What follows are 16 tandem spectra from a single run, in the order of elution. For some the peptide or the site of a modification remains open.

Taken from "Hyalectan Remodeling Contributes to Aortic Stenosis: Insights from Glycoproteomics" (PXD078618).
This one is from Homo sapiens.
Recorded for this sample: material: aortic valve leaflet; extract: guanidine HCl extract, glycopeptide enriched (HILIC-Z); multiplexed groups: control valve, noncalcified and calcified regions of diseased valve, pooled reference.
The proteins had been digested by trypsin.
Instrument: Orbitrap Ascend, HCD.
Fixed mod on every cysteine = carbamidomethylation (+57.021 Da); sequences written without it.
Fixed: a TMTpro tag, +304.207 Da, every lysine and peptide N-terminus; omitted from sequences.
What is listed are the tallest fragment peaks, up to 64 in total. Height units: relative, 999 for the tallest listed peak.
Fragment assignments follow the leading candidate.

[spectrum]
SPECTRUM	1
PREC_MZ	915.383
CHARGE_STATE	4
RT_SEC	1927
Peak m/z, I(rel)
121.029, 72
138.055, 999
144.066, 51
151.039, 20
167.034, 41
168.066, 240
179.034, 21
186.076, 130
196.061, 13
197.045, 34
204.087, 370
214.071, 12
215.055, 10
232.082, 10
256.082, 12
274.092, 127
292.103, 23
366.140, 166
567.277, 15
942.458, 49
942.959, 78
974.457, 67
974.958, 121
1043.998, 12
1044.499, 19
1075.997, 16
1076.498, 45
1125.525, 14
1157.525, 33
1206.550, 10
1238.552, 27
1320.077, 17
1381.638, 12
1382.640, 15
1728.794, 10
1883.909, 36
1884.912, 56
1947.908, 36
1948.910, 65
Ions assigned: no ion series assigned
Peptide: unidentified

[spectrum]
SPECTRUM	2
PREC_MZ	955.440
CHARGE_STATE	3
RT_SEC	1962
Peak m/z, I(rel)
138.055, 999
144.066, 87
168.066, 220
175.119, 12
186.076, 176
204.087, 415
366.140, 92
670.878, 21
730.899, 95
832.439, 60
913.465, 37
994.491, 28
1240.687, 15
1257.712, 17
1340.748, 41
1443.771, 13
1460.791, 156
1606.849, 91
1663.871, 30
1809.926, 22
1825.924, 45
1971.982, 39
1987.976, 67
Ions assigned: no ion series assigned
Peptide: unidentified

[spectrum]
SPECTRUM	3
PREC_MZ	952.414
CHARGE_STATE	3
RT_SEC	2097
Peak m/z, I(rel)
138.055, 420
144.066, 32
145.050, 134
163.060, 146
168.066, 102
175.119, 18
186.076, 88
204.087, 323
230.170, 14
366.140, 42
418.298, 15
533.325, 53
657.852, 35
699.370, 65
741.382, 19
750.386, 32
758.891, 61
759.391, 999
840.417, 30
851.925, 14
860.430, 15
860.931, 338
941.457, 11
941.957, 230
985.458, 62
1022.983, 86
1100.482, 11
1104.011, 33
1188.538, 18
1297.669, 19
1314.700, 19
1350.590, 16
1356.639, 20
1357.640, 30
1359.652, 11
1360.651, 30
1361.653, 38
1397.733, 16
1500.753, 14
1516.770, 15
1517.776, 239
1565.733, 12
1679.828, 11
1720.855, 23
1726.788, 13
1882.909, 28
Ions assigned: 138.06: HexNAc fragment oxonium; 144.07: HexNAc fragment oxonium; 168.07: HexNAc-2H2O oxonium; 175.12: y1; 186.08: HexNAc-H2O oxonium; 204.09: HexNAc oxonium; 366.14: HexHexNAc oxonium; 418.30: b1; 533.33: b2; 657.85: Y0++; 759.39: Y1++; 860.93: Y2++; 941.96: Y3++; 1022.98: Y4++; 1104.01: Y5++; 1314.70: Y0; 1517.78: Y1; 1720.86: Y2; 1882.91: Y3
Peptide: LDGSTN[Glycan:HexNAc2Hex7]FTR (prob. 90%)
Modified residues: an N-glycan of composition HexNAc2Hex7 on N6; Elemental formula: C108[13C]7H188N16[15N]2O64; From protein: Fibroleukin (FGL2, Q14314)

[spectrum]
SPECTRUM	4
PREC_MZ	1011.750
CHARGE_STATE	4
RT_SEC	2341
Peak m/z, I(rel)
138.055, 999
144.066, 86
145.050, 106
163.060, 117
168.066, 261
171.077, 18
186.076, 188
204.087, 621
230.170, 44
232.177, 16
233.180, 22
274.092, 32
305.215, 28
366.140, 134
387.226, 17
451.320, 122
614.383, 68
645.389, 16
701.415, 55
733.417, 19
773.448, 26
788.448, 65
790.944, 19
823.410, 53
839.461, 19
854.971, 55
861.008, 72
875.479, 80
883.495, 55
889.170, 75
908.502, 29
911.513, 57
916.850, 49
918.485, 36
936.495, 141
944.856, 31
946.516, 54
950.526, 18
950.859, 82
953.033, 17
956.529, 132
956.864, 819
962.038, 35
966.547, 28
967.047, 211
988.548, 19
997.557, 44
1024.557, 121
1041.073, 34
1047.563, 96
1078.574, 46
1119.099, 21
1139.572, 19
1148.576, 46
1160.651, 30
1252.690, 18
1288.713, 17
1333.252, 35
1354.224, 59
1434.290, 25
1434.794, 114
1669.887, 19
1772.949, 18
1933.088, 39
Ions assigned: 138.06: HexNAc fragment oxonium; 144.07: HexNAc fragment oxonium; 168.07: HexNAc-2H2O oxonium; 186.08: HexNAc-H2O oxonium; 204.09: HexNAc oxonium; 305.22: cleaved tag; 366.14: HexHexNAc oxonium; 451.32: y1; 614.38: y2; 645.39: int PDK; 701.42: y3; 733.42: b4; 773.45: int PDKQ; 788.45: y4; 861.01: y10++; 875.48: y5; 889.17: Y0+++; 946.52: y6; 956.86: Y1+++; 967.05: y12++; 1024.56: Y2+++; 1047.56: y7; 1078.57: Y3+++; 1160.65: y8; 1288.71: y9; 1333.25: Y0++; 1434.79: Y1++; 1933.09: y12
Peptide: N[Glycan:HexNAc2Hex6]NSIPDKQITASSSYK (prob. 90%)
Modified residues: an N-glycan of composition HexNAc2Hex6 on N1; Elemental formula: C150[13C]21H282N26[15N]6O77; From protein: Lactadherin (MFGE8, Q08431)

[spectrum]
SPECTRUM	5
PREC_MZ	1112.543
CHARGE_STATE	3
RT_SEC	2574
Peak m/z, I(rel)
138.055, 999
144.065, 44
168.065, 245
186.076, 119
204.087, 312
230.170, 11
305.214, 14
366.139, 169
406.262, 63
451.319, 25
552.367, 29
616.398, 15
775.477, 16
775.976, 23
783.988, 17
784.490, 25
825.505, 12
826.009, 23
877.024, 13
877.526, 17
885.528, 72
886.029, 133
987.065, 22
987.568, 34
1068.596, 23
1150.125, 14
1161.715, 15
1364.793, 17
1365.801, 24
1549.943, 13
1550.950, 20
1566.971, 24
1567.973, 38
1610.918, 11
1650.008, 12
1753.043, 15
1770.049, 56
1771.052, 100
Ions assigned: 138.06: HexNAc fragment oxonium; 144.07: HexNAc fragment oxonium; 168.07: HexNAc-2H2O oxonium; 186.08: HexNAc-H2O oxonium; 204.09: HexNAc oxonium; 305.21: cleaved tag; 366.14: HexHexNAc oxonium; 406.26: b1; 451.32: y1; 552.37: y2; 616.40: b3; 783.99: Y0++; 784.49: Y0++ isotope; 885.53: Y1++; 886.03: Y1++ isotope; 987.07: Y2++; 987.57: Y2++ isotope; 1161.72: y8; 1566.97: Y0; 1567.97: Y0 isotope; 1770.05: Y1; 1771.05: Y1 isotope
Peptide: TPLTANITK with an N-glycan of about 1769 Da, composition not settled (prob. 90%)

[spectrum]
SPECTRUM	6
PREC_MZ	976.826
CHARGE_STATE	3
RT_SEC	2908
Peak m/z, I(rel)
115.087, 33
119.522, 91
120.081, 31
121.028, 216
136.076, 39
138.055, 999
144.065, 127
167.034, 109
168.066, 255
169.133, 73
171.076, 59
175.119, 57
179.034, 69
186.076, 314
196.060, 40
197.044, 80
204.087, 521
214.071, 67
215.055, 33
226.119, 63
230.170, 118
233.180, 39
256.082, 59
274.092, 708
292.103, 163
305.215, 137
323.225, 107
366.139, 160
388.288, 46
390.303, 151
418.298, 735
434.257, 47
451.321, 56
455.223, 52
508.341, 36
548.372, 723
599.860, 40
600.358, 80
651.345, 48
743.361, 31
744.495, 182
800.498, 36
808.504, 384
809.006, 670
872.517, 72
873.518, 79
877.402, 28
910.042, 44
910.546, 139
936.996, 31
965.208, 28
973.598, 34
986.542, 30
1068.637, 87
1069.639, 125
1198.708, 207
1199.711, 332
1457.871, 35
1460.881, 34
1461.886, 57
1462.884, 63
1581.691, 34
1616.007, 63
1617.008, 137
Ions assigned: 138.06: HexNAc fragment oxonium; 144.07: HexNAc fragment oxonium; 168.07: HexNAc-2H2O oxonium; 186.08: HexNAc-H2O oxonium; 204.09: HexNAc oxonium; 226.12: int PQ; 274.09: NeuAc-H2O oxonium; 292.10: NeuAc oxonium; 305.22: cleaved tag; 366.14: HexHexNAc oxonium; 390.30: a1; 418.30: b1; 451.32: y1; 455.22: int PQTQ; 548.37: y2; 599.86: y8++; 651.35: int PQTQPV; 744.50: y4; 808.50: Y0++; 809.01: Y0++ isotope; 872.52: b5; 873.52: b5 isotope; 910.04: Y1++; 973.60: y6; 1068.64: b7; 1198.71: y8; 1616.01: Y0
Peptide: IPQT[Glycan:O-HexNAc2Hex2NeuAc2]QPVPK (prob. 90%)
Modified residues: O-linked sugar of composition HexNAc2Hex2NeuAc2 on T4; Elemental formula: C112[13C]14H208N18[15N]4O55; From protein: Target of Nesh-SH3 (ABI3BP, Q7Z7G0)

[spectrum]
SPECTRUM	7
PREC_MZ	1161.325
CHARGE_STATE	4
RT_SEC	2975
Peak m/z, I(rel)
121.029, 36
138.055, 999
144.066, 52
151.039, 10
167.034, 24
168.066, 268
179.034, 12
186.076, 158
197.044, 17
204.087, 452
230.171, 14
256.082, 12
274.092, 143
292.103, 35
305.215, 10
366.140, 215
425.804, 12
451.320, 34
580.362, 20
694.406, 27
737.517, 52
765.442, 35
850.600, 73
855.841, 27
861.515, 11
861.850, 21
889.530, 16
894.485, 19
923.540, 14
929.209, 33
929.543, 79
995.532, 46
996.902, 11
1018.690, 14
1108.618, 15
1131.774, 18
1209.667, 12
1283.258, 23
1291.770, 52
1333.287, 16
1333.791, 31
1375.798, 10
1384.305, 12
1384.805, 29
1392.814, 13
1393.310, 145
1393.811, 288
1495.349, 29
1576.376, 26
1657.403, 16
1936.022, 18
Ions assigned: 138.06: HexNAc fragment oxonium; 144.07: HexNAc fragment oxonium; 168.07: HexNAc-2H2O oxonium; 186.08: HexNAc-H2O oxonium; 204.09: HexNAc oxonium; 274.09: NeuAc-H2O oxonium; 292.10: NeuAc oxonium; 305.22: cleaved tag; 366.14: HexHexNAc oxonium; 425.80: b2++; 451.32: y1; 580.36: y2; 694.41: y3; 737.52: b1; 765.44: y4; 850.60: b2; 861.52: Y0+++; 861.85: Y0+++ isotope; 894.49: y5; 929.21: Y1+++; 929.54: Y1+++ isotope; 995.53: y6; 996.90: Y2+++; 1018.69: b4; 1108.62: y7; 1131.77: b5; 1209.67: y8; 1291.77: Y0++; 1393.31: Y1++; 1393.81: Y1++ isotope
Peptide: KIPAINQTITEANEK carrying about 2060 Da of N-glycan of unsettled composition (prob. 90%)

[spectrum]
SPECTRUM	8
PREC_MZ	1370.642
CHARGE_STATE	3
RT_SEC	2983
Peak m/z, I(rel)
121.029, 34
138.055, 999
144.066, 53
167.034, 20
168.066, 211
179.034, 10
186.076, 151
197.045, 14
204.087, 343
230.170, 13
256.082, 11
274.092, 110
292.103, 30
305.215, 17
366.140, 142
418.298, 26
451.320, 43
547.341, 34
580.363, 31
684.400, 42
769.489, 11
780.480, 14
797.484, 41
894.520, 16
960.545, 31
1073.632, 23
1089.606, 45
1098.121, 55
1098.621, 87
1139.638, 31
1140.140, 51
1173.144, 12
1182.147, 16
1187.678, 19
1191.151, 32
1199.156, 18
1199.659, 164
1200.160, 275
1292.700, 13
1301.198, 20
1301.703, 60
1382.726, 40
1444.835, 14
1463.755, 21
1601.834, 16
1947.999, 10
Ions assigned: 138.06: HexNAc fragment oxonium; 144.07: HexNAc fragment oxonium; 168.07: HexNAc-2H2O oxonium; 186.08: HexNAc-H2O oxonium; 204.09: HexNAc oxonium; 274.09: NeuAc-H2O oxonium; 292.10: NeuAc oxonium; 305.22: cleaved tag; 366.14: HexHexNAc oxonium; 418.30: b1; 451.32: y1; 547.34: b2; 580.36: y2; 684.40: b3; 769.49: a4; 780.48: y4; 797.48: b4; 894.52: y5; 960.55: b5; 1073.63: b6; 1098.12: Y0++; 1098.62: Y0++ isotope; 1187.68: b7; 1199.66: Y1++; 1200.16: Y1++ isotope; 1301.20: Y2++; 1301.70: Y2++ isotope
Peptide: LEHLYLNN[Glycan:HexNAc4Hex5NeuAc1]NSIEK as its M+1 isotope (prob. 90%)
Modified residues: an N-glycan of composition HexNAc4Hex5NeuAc1 on N8; Elemental formula: C159[13C]14H280N26[15N]4O82; From protein: Prolargin (PRELP, P51888)

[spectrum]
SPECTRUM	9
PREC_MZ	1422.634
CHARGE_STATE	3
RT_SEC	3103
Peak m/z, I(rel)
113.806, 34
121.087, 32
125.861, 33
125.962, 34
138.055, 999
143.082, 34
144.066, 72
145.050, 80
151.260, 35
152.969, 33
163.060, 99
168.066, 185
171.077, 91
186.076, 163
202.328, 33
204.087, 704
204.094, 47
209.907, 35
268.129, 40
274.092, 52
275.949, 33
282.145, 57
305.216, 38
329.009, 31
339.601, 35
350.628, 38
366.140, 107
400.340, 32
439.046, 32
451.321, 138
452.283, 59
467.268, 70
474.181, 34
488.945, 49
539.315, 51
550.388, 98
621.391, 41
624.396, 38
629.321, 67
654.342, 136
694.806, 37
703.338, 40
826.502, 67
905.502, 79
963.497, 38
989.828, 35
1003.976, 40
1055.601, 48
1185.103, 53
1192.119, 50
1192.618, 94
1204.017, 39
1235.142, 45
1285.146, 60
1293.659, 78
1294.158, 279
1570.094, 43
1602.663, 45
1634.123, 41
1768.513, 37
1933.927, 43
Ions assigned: 138.06: HexNAc fragment oxonium; 144.07: HexNAc fragment oxonium; 168.07: HexNAc-2H2O oxonium; 186.08: HexNAc-H2O oxonium; 204.09: HexNAc oxonium; 274.09: NeuAc-H2O oxonium; 305.22: cleaved tag; 366.14: HexHexNAc oxonium; 451.32: y1; 452.28: b1; 539.32: b2; 550.39: y2; 654.34: b3; 826.50: y4; 1055.60: y6; 1192.12: Y0++; 1192.62: Y0++ isotope; 1293.66: Y1++
Peptide: FSDGLESNSSTQFEVK carrying about 1882 Da of N-glycan of unsettled composition, taking the precursor as the M+1 isotope peak (prob. 90%)

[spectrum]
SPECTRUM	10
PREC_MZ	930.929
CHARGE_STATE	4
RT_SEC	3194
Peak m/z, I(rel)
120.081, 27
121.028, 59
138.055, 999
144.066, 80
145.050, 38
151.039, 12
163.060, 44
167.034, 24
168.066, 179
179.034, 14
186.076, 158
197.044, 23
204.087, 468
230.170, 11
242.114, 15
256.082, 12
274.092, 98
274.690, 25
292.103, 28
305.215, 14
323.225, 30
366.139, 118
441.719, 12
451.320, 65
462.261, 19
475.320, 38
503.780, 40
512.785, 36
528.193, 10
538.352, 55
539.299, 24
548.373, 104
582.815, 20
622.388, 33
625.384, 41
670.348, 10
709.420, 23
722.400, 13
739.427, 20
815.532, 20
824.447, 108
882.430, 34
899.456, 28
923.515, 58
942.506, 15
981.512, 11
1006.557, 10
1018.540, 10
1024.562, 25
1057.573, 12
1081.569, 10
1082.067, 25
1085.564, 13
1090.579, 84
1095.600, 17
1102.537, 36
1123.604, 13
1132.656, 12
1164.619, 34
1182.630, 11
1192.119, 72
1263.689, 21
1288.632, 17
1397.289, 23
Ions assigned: 120.08: Imm-F; 138.06: HexNAc fragment oxonium; 144.07: HexNAc fragment oxonium; 168.07: HexNAc-2H2O oxonium; 186.08: HexNAc-H2O oxonium; 204.09: HexNAc oxonium; 305.22: cleaved tag; 366.14: HexHexNAc oxonium; 441.72: y5-NH3++; 451.32: y1; 475.32: b2; 528.19: Hex2HexNAc oxonium; 538.35: y2; 622.39: b3; 625.38: y3; 670.35: y10-NH3++; 709.42: b4; 722.40: y4-NH3; 739.43: y4; 824.45: b5; 882.43: y5-NH3; 899.46: y5; 923.52: b6; 1006.56: b7-H2O; 1024.56: b7; 1085.56: y7; 1090.58: Y0++; 1095.60: b8; 1164.62: b9-H2O; 1182.63: b9; 1192.12: Y1++; 1263.69: b10-H2O
Peptide: GIFSDVTASVCNSSK with an N-glycan of about 1541 Da, composition not settled (prob. 90%)

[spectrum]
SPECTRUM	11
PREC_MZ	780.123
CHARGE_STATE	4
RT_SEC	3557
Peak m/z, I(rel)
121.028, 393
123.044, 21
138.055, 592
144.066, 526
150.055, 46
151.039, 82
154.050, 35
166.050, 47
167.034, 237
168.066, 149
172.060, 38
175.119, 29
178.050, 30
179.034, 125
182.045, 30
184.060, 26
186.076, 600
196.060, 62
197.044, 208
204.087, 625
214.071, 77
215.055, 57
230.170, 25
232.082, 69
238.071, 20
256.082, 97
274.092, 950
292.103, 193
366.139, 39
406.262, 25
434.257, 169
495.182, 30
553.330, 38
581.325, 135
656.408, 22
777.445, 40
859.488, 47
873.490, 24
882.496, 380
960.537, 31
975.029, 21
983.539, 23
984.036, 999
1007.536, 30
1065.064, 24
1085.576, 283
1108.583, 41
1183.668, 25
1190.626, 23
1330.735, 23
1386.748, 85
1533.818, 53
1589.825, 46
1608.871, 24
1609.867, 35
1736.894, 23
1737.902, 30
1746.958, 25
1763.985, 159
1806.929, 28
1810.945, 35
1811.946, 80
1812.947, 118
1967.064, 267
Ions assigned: 138.06: HexNAc fragment oxonium; 144.07: HexNAc fragment oxonium; 168.07: HexNAc-2H2O oxonium; 175.12: y1; 186.08: HexNAc-H2O oxonium; 204.09: HexNAc oxonium; 274.09: NeuAc-H2O oxonium; 292.10: NeuAc oxonium; 366.14: HexHexNAc oxonium; 406.26: a1; 434.26: b1; 553.33: a2; 581.33: b2; 656.41: y6; 777.45: b4; 882.50: Y0++; 984.04: Y1++; 1007.54: b6; 1108.58: b7; 1183.67: y11; 1330.74: y12; 1763.99: Y0; 1967.06: Y1
Peptide: EFPVTETPLVTAR and O-linked sugar of composition HexNAc3Hex1NeuAc2 (+1353.482 Da), position not fixed by the fragments (prob. 90%)

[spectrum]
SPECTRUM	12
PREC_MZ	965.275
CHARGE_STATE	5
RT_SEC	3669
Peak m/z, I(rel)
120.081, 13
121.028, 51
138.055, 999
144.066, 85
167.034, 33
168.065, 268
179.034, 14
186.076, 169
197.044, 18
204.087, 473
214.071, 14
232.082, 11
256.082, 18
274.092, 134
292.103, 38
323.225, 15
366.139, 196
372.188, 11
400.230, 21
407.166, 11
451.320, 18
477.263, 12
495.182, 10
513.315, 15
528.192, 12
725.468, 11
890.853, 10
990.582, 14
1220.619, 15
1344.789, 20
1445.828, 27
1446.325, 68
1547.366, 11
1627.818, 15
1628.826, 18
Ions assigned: no ion series assigned
Peptide: no peptide assigned

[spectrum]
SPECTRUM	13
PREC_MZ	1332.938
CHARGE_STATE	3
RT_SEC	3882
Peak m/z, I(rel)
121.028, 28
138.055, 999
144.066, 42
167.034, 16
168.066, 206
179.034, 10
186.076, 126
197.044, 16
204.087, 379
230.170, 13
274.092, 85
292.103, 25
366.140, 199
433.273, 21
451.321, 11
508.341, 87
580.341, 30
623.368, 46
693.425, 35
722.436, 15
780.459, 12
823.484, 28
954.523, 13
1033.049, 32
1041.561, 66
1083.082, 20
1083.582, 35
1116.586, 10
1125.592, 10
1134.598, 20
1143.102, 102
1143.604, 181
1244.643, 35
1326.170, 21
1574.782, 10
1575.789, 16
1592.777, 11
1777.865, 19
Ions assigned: 138.06: HexNAc fragment oxonium; 144.07: HexNAc fragment oxonium; 168.07: HexNAc-2H2O oxonium; 186.08: HexNAc-H2O oxonium; 204.09: HexNAc oxonium; 274.09: NeuAc-H2O oxonium; 292.10: NeuAc oxonium; 366.14: HexHexNAc oxonium; 433.27: b2; 451.32: y1; 508.34: y2; 580.34: b3; 623.37: y3; 693.43: b4; 722.44: y4; 780.46: b5; 823.48: y5; 954.52: y6; 1041.56: b7; 1143.10: Y1++; 1143.60: Y1++ isotope; 1244.64: Y2++; 1574.78: b12; 1575.79: b12 isotope
Peptide: GAFISN[Glycan:HexNAc4Hex5NeuAc1]FSMTVDGK as its M+1 isotope (prob. 90%)
Modified residues: an N-glycan of composition HexNAc4Hex5NeuAc1 on N6; Elemental formula: C154[13C]14H269N23[15N]4O80S; From protein: Inter-alpha-trypsin inhibitor heavy chain H2 (ITIH2, P19823)

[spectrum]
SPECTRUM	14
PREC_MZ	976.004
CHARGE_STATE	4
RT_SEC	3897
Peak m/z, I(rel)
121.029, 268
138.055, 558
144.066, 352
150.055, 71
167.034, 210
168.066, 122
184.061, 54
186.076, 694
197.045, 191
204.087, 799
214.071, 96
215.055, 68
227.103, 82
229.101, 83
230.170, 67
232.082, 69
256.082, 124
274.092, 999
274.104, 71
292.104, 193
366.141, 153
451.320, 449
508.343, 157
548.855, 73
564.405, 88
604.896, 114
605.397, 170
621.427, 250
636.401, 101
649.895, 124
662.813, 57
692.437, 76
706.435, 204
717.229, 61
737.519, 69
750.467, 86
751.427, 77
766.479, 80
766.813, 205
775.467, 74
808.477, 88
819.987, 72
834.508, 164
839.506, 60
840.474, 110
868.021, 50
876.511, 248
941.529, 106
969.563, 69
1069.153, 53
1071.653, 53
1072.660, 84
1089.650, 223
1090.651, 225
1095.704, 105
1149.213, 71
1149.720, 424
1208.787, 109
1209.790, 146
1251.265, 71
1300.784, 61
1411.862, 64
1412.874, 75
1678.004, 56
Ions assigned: 138.06: HexNAc fragment oxonium; 144.07: HexNAc fragment oxonium; 168.07: HexNAc-2H2O oxonium; 186.08: HexNAc-H2O oxonium; 204.09: HexNAc oxonium; 227.10: int PE; 274.09: NeuAc-H2O oxonium; 292.10: NeuAc oxonium; 366.14: HexHexNAc oxonium; 451.32: y1; 564.41: y2; 604.90: b6++; 605.40: b6++ isotope; 621.43: y3; 737.52: b1; 750.47: y4; 766.48: Y0+++; 766.81: Y0+++ isotope; 1089.65: y7; 1090.65: y7 isotope; 1095.70: b5; 1149.21: Y0++; 1208.79: b6; 1209.79: b6 isotope
Peptide: KSATVIPEIEGIK, carrying O-linked sugar of composition HexNAc2Hex2NeuAc3 (+1603.551 Da) at an undetermined site (prob. 90%)

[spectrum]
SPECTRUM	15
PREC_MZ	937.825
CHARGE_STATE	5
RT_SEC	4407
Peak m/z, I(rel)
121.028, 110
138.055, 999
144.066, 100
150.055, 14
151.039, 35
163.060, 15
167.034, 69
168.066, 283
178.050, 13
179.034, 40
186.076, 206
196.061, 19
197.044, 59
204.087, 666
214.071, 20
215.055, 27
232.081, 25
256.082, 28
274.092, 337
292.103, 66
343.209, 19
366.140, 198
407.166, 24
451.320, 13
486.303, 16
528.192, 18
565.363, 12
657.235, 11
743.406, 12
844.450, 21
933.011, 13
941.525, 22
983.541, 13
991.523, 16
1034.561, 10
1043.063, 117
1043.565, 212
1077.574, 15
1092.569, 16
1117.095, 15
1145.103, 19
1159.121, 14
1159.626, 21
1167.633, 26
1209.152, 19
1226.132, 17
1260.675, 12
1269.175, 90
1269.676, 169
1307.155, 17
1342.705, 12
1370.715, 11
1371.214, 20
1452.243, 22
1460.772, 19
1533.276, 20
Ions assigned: 138.06: HexNAc fragment oxonium; 144.07: HexNAc fragment oxonium; 168.07: HexNAc-2H2O oxonium; 186.08: HexNAc-H2O oxonium; 204.09: HexNAc oxonium; 343.21: y3; 366.14: HexHexNAc oxonium; 528.19: Hex2HexNAc oxonium; 743.41: y7; 844.45: y8; 991.52: y9; 1092.57: y10; 1167.63: Y0++; 1269.18: Y1++; 1269.68: Y1++ isotope; 1370.72: Y2++; 1371.21: Y2++ isotope; 1460.77: y14
Peptide: GPNLTSPASITFTTGLEAPR, glycosylated (about 2351 Da of glycan, composition uncertain) (prob. 90%)

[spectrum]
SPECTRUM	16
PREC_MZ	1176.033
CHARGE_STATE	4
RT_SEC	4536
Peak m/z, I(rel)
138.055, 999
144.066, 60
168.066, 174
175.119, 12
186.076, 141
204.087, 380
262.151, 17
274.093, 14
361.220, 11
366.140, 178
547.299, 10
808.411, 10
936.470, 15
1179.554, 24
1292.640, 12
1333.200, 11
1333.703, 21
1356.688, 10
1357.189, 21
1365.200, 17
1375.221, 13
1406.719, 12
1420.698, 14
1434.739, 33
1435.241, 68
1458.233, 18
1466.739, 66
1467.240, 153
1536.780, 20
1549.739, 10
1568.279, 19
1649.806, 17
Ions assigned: 138.06: HexNAc fragment oxonium; 144.07: HexNAc fragment oxonium; 168.07: HexNAc-2H2O oxonium; 175.12: y1; 186.08: HexNAc-H2O oxonium; 204.09: HexNAc oxonium; 262.15: y2; 361.22: y3; 366.14: HexHexNAc oxonium; 547.30: y4; 808.41: y6; 936.47: y7; 1179.55: y9; 1292.64: y10; 1365.20: Y0++; 1420.70: y11; 1466.74: Y1++; 1467.24: Y1++ isotope; 1549.74: y12; 1568.28: Y2++
Peptide: M[Oxidation]LNTSSLLEQLNEQFNWVSR with an N-glycan of about 1972 Da, composition not settled (prob. 90%)